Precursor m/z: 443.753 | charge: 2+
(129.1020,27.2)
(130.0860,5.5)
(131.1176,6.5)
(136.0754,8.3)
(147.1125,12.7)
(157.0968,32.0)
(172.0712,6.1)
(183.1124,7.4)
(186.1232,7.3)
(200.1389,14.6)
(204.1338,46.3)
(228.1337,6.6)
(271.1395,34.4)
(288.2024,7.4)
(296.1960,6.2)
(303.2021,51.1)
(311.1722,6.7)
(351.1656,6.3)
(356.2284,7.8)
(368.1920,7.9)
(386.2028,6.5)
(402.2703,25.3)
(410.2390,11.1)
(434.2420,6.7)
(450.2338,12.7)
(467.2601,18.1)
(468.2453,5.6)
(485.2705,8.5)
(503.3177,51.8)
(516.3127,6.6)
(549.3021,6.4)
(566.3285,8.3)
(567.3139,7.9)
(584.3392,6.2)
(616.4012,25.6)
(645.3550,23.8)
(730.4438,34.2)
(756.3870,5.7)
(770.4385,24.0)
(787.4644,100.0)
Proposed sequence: LQEVEIR
Match confidence: 90%
Modified residues: none | Elemental formula: C38H67N11O13 | Monoisotopic mass: 885.4920 Da | Stretches of unproven order: L1-Q2, V4-E5, I6-R7
Ions assigned:
y2 +IR 288.20
y4 +VE 516.31
y5 +E 645.36
y6-NH3 756.39
Apparently also in the isolation window: VGNLTVVGK (2+), giving y1 147.11, b2 157.10, y2 204.13, b3 271.14, y3 303.20, y4 402.27, b5 485.27, y5 503.32, b6 584.34, y6 616.40, y7 730.44, y8 787.46

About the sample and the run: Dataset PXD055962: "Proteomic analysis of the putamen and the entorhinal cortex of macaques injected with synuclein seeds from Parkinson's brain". The digest was prepared with trypsin. Fragmentation by HCD; spectra measured on Orbitrap Fusion Lumos.